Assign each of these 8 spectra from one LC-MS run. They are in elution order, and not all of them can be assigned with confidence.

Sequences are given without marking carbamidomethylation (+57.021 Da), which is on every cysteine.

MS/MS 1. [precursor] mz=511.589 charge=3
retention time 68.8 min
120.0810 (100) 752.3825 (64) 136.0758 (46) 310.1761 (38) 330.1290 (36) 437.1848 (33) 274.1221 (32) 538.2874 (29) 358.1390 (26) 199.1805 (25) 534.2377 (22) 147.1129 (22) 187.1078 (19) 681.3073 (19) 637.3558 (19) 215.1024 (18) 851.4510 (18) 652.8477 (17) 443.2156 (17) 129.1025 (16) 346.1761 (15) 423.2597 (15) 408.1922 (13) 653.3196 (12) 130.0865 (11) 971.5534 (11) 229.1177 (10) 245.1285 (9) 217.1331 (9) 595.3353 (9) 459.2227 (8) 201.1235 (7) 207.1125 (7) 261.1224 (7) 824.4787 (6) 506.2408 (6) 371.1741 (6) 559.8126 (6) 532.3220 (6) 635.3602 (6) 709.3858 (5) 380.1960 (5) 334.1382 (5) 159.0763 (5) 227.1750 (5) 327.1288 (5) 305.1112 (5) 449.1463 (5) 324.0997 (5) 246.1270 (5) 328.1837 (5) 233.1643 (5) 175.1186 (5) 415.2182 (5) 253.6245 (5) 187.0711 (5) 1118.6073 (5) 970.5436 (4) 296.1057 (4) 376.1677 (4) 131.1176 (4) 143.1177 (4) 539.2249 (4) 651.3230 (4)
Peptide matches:
* LCYPFVDVDLYK at M+1, confident
PTMs: only the fixed ones
Residues the ladder does not order: L1-C2
Assignments:
ion	m/z
imm(F)	120.0810
y(1)-H2O	129.1025
y(1)-NH3	130.0865
imm(Y)	136.0758
y(1)	147.1129
int VD-CO	187.1078
int DL-CO	201.1235
int VD	215.1024
int PF-CO	217.1331
int DL	229.1177
int PF	245.1285
a(2)	246.1270
int YP	261.1224
b(2)	274.1221
int CY-CO	296.1057
y(2)	310.1761
int CY	324.0997
int DVD	330.1290
int YPF	408.1922
y(3)	423.2597
b(3)	437.1848
int DVDL	443.2156
int PFVD	459.2227
a(4)	506.2408
b(4)	534.2377
y(4)	538.2874
y(5)	637.3558
b(5)	681.3073
y(6)	752.3825
y(7)	851.4510

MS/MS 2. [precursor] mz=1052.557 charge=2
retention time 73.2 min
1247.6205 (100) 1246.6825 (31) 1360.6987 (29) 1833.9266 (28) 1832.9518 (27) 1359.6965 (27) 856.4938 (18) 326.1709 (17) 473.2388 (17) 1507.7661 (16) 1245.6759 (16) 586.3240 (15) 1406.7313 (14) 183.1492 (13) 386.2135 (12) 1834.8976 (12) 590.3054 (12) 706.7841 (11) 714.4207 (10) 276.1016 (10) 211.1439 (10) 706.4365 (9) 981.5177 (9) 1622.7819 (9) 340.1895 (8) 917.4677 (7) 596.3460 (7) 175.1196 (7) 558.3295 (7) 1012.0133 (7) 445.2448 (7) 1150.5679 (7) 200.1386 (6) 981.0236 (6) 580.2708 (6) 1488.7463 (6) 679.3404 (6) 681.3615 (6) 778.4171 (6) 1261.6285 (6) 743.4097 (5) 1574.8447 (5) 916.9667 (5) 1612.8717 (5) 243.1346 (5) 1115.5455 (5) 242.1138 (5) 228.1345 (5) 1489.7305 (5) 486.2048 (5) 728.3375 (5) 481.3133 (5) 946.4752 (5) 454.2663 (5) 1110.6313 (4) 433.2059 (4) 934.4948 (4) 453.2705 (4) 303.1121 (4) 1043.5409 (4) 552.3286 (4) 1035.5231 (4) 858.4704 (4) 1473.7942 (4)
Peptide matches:
* AAKPLDFLPGFNLEGFPNR at M+1, confident
PTMs: none
Residues the ladder does not order: P4-L5, G10-F11, N12-E14, G15-F16, P17-N18
Assignments:
ion	m/z
y(1)	175.1196
int PL-CO	183.1492
int AK	200.1386
int PL	211.1439
int NL	228.1345
int LE	243.1346
int PLD	326.1709
y(3)	386.2135
int KPLD	454.2663
int PLDF	473.2388
b(5)	481.3133
int PLDFL	586.3240
y(5)	590.3054
b(6)	596.3460
b(7)	743.4097
b(8)	856.4938
y(16)^2+	916.9667
y(16)^2+ isotope	917.4677
y(8)	946.4752
y(17)^2+	981.0236
y(17)^2+ isotope	981.5177
prec-NH3^2+	1043.5409
y(10)	1150.5679
y(11)	1247.6205
y(12)	1360.6987
y(13)	1507.7661
y(14)	1622.7819
y(16)	1832.9518

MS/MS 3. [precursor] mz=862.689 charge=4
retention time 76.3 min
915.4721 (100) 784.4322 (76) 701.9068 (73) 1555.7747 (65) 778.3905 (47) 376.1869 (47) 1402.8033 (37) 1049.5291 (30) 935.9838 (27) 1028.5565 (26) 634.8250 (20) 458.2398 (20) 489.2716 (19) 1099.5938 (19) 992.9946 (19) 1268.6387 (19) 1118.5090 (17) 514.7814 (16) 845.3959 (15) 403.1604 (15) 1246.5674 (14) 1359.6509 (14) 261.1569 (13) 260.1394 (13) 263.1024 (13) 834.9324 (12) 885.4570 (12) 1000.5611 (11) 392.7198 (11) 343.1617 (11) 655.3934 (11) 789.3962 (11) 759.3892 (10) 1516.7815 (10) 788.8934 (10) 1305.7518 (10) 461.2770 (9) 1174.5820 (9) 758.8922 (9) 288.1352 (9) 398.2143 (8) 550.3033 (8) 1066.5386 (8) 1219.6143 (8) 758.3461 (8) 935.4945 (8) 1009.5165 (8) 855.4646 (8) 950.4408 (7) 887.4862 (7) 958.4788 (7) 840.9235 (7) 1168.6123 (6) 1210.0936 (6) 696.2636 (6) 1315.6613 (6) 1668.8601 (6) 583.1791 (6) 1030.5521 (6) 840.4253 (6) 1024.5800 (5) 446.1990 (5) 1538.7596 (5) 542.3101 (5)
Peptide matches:
* RQVTGLEMIASENFTTLPVLQCLSSCLHNK at M+1, confident
PTMs: only the fixed ones
Residues the ladder does not order: R1-G5, S11-E12, P18-V19, S24-L27, N29-K30
Assignments:
ion	m/z
y(2)	261.1569
b(7)^2+	392.7198
y(3)	398.2143
b(8)^2+	458.2398
b(9)^2+	514.7814
b(5)	542.3101
b(10)^2+	550.3033
b(6)	655.3934
y(13)^2+	778.3905
b(7)	784.4322
b(14)^2+	788.8934
b(14)^2+ isotope	789.3962
y(14)^2+	834.9324
y(7)	845.3959
y(15)^2+	885.4570
b(8)	915.4721
y(16)^2+	935.9838
y(8)	958.4788
a(9)	1000.5611
y(17)^2+	1009.5165
b(9)	1028.5565
y(18)^2+	1066.5386
b(10)	1099.5938
y(9)	1118.5090
b(11)-H2O	1168.6123
y(20)^2+	1174.5820
y(21)^2+	1210.0936
y(10)	1246.5674
b(12)	1315.6613
y(11)	1359.6509
y(13)-NH3	1538.7596
y(13)	1555.7747
y(14)	1668.8601

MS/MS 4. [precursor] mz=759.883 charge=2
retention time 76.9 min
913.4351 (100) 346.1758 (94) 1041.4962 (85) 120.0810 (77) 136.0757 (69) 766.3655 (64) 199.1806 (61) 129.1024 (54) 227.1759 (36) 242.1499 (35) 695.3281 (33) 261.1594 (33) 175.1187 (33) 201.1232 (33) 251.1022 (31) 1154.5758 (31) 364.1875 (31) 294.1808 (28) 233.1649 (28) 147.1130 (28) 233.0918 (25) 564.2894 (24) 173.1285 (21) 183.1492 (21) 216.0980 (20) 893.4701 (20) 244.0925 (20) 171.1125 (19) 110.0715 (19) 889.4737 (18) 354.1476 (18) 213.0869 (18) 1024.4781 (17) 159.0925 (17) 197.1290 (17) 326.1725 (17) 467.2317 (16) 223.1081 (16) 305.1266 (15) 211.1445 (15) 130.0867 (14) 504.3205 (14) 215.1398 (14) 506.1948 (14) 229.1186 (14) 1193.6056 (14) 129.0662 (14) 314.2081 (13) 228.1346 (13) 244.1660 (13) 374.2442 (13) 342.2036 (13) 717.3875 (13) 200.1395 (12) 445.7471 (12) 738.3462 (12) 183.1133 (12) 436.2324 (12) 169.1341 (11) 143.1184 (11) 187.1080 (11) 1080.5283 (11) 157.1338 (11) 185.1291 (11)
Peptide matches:
* YSLLQFAMQNFR at M+1, confident
PTMs: none
Residues the ladder does not order: Y1-S2, N10-F11
Assignments:
ion	m/z
imm(F)	120.0810
imm(Y)	136.0757
int SL-CO	173.1285
y(1)	175.1187
int SL-H2O	183.1133
int LL-CO	199.1806
int SL	201.1232
a(2)	223.1081
int LL	227.1759
b(2)-H2O	233.0918
int LQ	242.1499
b(2)	251.1022
int SLL	314.2081
b(3)-H2O	346.1758
b(3)	364.1875
y(3)	436.2324
y(4)	564.2894
y(5)	695.3281
y(6)	766.3655
y(7)	913.4351
y(8)	1041.4962
y(9)	1154.5758

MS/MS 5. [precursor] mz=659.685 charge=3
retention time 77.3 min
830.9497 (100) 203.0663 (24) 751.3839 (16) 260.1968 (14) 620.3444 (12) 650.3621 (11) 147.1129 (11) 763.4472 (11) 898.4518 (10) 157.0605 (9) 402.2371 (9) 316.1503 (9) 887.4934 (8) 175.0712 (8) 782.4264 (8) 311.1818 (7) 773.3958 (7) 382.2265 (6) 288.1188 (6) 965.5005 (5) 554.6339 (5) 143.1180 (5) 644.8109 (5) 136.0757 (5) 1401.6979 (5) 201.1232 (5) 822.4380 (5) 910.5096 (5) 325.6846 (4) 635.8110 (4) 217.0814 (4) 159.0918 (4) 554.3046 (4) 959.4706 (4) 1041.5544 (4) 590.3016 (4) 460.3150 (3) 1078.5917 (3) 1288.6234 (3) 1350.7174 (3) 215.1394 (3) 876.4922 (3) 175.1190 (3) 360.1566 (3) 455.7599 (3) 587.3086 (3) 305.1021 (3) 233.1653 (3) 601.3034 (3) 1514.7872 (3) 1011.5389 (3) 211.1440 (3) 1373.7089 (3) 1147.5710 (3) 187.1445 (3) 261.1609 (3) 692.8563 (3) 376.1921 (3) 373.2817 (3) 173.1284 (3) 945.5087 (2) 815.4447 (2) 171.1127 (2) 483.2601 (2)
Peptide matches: unknown

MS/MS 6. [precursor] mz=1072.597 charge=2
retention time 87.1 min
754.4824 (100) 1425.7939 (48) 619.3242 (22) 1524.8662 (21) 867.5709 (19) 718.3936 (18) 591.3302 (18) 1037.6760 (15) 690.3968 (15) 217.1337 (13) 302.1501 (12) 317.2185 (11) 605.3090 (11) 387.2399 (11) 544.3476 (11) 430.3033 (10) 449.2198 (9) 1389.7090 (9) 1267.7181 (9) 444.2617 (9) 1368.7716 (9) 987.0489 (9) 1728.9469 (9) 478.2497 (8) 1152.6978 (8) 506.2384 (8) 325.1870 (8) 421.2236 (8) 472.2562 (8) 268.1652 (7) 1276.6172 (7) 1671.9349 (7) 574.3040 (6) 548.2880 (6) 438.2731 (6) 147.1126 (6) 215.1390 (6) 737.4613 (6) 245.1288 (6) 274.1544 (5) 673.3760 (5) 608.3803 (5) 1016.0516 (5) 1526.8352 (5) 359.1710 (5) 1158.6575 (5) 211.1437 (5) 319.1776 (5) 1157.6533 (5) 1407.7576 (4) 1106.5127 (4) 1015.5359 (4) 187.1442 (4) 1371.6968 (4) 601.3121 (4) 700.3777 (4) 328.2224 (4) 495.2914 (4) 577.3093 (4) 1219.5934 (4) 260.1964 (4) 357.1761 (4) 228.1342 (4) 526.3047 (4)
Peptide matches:
* LGPFGFVGTDDGIIPLNLGLK at M+1, confident
PTMs: none
Residues the ladder does not order: L1-G2, G12-I13, P15-L16
Assignments:
ion	m/z
y(1)	147.1126
int IP	211.1437
int PF-CO	217.1337
int LN	228.1342
int PF	245.1288
y(2)	260.1964
b(3)	268.1652
int GPF	302.1501
y(3)	317.2185
int PLN	325.1870
int GPFG	359.1710
y(4)	430.3033
int IPLN	438.2731
a(5)	444.2617
int PFGF	449.2198
b(5)	472.2562
int PLNLG	495.2914
y(5)	544.3476
int PFGFV	548.2880
a(6)	591.3302
b(6)-H2O	601.3121
int PFGFVG	605.3090
int PLNLGL	608.3803
b(6)	619.3242
a(7)	690.3968
b(7)-H2O	700.3777
b(7)	718.3936
y(7)-NH3	737.4613
y(7)	754.4824
y(8)	867.5709
y(19)^2+	987.0489
y(10)	1037.6760
b(11)	1106.5127
y(11)	1152.6978
y(12)	1267.7181
b(13)	1276.6172
y(13)	1368.7716
b(14)-H2O	1371.6968
b(14)	1389.7090
y(14)	1425.7939
y(15)	1524.8662
y(16)	1671.9349
y(17)	1728.9469

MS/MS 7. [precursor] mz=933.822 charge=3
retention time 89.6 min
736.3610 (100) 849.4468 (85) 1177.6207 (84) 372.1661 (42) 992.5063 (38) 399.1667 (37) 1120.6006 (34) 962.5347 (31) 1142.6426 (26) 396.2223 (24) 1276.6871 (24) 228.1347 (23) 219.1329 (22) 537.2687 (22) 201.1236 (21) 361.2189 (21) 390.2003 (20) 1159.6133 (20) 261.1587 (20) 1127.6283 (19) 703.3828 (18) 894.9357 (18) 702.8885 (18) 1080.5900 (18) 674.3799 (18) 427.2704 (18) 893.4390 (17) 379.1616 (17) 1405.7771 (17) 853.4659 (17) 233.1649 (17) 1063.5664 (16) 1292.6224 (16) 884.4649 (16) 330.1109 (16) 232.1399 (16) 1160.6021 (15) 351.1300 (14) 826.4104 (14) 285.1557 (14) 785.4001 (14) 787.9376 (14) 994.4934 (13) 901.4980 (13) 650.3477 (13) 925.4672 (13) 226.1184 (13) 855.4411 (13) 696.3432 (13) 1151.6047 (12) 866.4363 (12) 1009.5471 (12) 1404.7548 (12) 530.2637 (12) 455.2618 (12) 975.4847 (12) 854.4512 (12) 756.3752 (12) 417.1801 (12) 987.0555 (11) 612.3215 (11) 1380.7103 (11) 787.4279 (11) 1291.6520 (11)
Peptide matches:
* IFEFINEVPTMSLVGGTILPYDSVR at M+2, confident
PTMs: none
Residues the ladder does not order: I1-F2, N6-E7, P9-L13, P20-D22, S23-R25
Assignments:
ion	m/z
int SL	201.1236
int IN	228.1347
a(2)	233.1649
b(2)	261.1587
y(3)	361.2189
b(3)	390.2003
int PTMS	417.1801
int PTMSL	530.2637
b(4)	537.2687
b(5)	650.3477
y(6)	736.3610
y(7)	849.4468
b(7)	893.4390
y(8)	962.5347
b(8)-NH3	975.4847
b(8)	992.5063
y(9)	1063.5664
y(10)	1120.6006
y(11)-H2O	1159.6133
y(11)-NH3	1160.6021
y(11)	1177.6207
y(12)	1276.6871

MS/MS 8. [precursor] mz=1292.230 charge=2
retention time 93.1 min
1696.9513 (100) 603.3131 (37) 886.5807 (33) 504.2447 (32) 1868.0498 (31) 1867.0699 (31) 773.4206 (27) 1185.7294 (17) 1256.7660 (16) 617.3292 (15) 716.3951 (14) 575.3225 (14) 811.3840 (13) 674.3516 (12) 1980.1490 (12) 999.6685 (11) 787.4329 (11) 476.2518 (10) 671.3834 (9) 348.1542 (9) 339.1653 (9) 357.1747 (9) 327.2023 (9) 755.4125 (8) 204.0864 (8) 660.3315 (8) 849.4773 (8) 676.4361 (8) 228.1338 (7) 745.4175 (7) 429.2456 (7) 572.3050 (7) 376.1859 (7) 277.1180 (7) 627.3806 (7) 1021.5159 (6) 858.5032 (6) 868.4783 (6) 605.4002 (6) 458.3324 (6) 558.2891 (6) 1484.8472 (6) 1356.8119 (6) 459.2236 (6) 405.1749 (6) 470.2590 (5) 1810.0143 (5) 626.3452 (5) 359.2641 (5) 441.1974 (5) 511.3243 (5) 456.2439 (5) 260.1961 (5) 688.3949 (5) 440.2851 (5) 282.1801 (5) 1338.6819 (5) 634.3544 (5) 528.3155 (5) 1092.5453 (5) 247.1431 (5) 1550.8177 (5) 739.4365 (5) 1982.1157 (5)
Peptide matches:
* VFEAGVIGLPDEVAGELPIAFVVLK at M+1, confident
PTMs: none
Residues the ladder does not order: V1-F2, A4-G5, P10-D11, E12-V13, G15-E16, P18-I19, L24-K25
Assignments:
ion	m/z
int AGV	228.1338
b(2)	247.1431
y(2)	260.1961
int FE	277.1180
int PIA	282.1801
int GVIG	327.2023
int FEA	348.1542
int EAGV	357.1747
y(3)	359.2641
b(3)	376.1859
int FEAG	405.1749
int PIAF	429.2456
int PDEV	441.1974
y(4)	458.3324
a(5)	476.2518
b(5)	504.2447
int PIAFV	528.3155
b(6)	603.3131
y(5)	605.4002
y(6)	676.4361
b(7)	716.3951
b(8)-H2O	755.4125
b(8)	773.4206
b(9)-H2O	868.4783
y(8)	886.5807
y(9)	999.6685
y(11)	1185.7294
y(12)	1256.7660
y(14)	1484.8472
y(16)	1696.9513
y(17)	1810.0143
y(18)	1867.0699
y(19)	1980.1490

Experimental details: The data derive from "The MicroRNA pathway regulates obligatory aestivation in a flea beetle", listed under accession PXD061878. Sample species: Psylliodes chrysocephalus. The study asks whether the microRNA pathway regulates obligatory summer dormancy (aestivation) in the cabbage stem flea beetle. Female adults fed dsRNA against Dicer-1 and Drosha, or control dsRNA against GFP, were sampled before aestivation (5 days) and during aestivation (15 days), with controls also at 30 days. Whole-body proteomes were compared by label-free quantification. Recorded for this sample: material: whole body, adult females (pool of 4). Protease: trypsin. MS instrument: Q Exactive | fragmentation: HCD.